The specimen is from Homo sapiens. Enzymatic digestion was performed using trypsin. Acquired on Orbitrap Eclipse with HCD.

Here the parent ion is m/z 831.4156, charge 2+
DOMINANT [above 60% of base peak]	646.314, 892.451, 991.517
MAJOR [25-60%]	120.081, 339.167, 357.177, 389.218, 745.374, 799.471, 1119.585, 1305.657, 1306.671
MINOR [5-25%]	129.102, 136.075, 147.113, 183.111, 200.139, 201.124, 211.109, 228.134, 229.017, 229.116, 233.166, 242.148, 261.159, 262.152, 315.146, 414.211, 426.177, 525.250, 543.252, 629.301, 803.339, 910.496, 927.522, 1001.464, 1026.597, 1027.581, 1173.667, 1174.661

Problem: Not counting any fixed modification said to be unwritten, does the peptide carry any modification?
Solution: None.

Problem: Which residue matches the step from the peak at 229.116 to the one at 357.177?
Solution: The gap is 128.061, which matches glutamine (Q), residue mass 128.059.

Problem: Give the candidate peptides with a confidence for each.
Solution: EVQWQVFVPSAESR (confidence 99%)

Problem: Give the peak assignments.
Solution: 262.15 (y2), 646.31 (y6), 745.37 (y7), 892.45 (y8), 991.52 (y9), 1119.59 (y10), 1305.66 (y11), 229.12 (b2), 357.18 (b3), 543.25 (b4), 629.30 (y6-NH3), 211.11 (b2-H2O), 339.17 (b3-H2O), 525.25 (b4-H2O), 201.12 (a2), 200.14 (internal-VQ-CO), 228.13 (internal-VQ), 315.15 (internal-QW), 414.21 (internal-VQW), 120.08 (F immonium), 1306.67 (y11 isotope)

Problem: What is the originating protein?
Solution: Nischarin (NISCH, Q9Y2I1), residues 1466 to 1479.

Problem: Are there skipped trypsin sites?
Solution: The peptide contains none.

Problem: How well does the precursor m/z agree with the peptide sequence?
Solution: Computed m/z 831.4177, giving -2.6 ppm error.